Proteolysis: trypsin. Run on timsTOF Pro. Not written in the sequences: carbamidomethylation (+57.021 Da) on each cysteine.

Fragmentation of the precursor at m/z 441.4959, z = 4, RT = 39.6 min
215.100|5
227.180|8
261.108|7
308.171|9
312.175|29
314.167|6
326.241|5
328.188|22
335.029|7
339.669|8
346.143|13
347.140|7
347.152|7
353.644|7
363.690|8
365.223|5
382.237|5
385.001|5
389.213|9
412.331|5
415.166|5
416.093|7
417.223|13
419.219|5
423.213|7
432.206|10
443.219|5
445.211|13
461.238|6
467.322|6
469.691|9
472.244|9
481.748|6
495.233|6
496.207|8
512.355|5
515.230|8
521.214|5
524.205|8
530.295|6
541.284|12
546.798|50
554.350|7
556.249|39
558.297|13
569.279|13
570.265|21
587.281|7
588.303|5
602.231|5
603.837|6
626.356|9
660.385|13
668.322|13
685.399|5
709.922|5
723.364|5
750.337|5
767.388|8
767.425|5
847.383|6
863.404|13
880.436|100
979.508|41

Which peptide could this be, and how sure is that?
1) MVDVLLLVPARDEHR | 99%

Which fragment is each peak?
y2	312.175
int(VLL)	326.241
int(DVL)	328.188
b3	346.143
y3-H2O	423.213
y7-NH3²⁺	432.206
b4	445.211
y8-NH3²⁺	481.748
b14³⁺	530.295
y9²⁺	546.798
y4	556.249
b5	558.297
y7-NH3	863.404
y7	880.436
y8	979.508

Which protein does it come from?
ATP-grasp domain protein (CCNA_03848, A0A0H3CDC5), residues 1 to 15.

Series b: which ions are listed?
b3, b4, b5 and b14.